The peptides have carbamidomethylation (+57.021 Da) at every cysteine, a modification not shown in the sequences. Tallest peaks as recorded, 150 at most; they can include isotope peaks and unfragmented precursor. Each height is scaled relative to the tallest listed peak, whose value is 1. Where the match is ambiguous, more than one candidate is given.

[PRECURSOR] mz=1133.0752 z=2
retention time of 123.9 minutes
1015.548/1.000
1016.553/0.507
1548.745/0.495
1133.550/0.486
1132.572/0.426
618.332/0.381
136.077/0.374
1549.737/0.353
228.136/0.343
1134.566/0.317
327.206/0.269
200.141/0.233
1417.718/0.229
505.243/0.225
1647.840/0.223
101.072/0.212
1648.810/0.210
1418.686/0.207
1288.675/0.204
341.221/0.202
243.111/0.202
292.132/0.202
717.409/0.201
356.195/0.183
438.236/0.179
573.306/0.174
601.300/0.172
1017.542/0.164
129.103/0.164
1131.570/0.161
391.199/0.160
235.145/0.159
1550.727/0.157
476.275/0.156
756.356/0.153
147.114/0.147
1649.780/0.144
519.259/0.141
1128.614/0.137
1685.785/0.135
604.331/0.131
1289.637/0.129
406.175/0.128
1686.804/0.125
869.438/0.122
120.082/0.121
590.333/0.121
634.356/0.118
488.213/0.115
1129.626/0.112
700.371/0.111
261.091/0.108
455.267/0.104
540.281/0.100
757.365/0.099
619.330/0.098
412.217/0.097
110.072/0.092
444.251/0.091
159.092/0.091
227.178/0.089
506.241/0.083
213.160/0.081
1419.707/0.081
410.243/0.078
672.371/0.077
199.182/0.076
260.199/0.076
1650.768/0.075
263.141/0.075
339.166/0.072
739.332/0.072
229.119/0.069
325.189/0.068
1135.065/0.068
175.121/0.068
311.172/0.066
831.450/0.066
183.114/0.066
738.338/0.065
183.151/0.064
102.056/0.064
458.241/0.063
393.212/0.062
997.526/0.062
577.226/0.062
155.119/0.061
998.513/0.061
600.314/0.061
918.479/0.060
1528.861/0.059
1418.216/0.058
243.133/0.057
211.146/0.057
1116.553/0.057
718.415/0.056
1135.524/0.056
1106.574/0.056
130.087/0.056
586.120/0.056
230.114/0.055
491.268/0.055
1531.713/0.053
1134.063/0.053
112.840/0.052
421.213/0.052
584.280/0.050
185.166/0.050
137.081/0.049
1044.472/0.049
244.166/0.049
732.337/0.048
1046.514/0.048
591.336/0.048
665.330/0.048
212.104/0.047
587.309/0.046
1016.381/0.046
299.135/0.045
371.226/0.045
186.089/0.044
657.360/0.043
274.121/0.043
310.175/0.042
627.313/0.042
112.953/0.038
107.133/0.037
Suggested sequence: VYQNLVMECLPSNLQSEIK (firm, 99%)
Modified residues: only the fixed ones | Formula: C98H161N25O32S2 | Mass error: +7.8 ppm | Bonds covered: 15 of 18 | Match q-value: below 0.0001 | Source protein: Serine/threonine/tyrosine protein kinase (CAALFM_C602190CA, Q59S81) | Residues: 144-162 | Organism: Candida albicans | Observed mass: 2264.136 Da
Marked peaks:
- y(1) +K, 147.11
- y(2) +I, 260.20
- y(4) +SE, 476.28
- y(5) +Q, 604.33
- y(6) +L, 717.41
- y(7) +N, 831.45
- y(8) +S, 918.48
- y(9) +P, 1015.55
- y(10) +L, 1128.61
- y(11) +C, 1288.68
- y(12) +E, 1417.72
- y(14) +VM, 1647.84
- b(2) +VY, 263.14
- b(3) +Q, 391.20
- b(4) +N, 505.24
- b(5) +L, 618.33
- b(13), 1548.75
- y(1)-H2O, 129.10
- y(1)-NH3, 130.09
- y(3)-H2O, 371.23
- y(5)-NH3, 587.31
- y(9)-H2O, 997.53
- y(9)-NH3, 998.51
- b(4)-NH3, 488.21
- b(5)-H2O, 600.31
- b(5)-NH3, 601.30
- b(6)-NH3, 700.37
- b(13)-NH3, 1531.71
- a(2), 235.15
- a(5), 590.33
- int(LP-CO), 183.15
- int(LV-CO), 185.17
- int(NL-CO), 200.14
- int(LP), 211.15
- int(LV), 213.16
- int(NL), 228.14
- int(QN), 243.11
- int(ME), 261.09
- int(YQ), 292.13
- int(PSN), 299.14
- int(NLV), 327.21
- int(QNL), 356.20
- int(YQN), 406.18
- int(QNLV), 455.27
- int(YQNL), 519.26
- int(PSNLQ), 540.28
- int(PSNLQS), 627.31
- imm Q, 101.07
- imm E, 102.06
- imm Y, 136.08
- imm Y+i, 137.08
- a(5)+i, 591.34
- y(6)+i, 718.42
- y(9)+i, 1016.55
- y(10)+i, 1129.63
- b(13)+i, 1549.74

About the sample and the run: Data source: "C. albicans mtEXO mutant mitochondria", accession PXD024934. The sample was prepared from Candida albicans. Proteolysis was carried out with trypsin. Spectra were recorded on LTQ Orbitrap Elite using HCD fragmentation.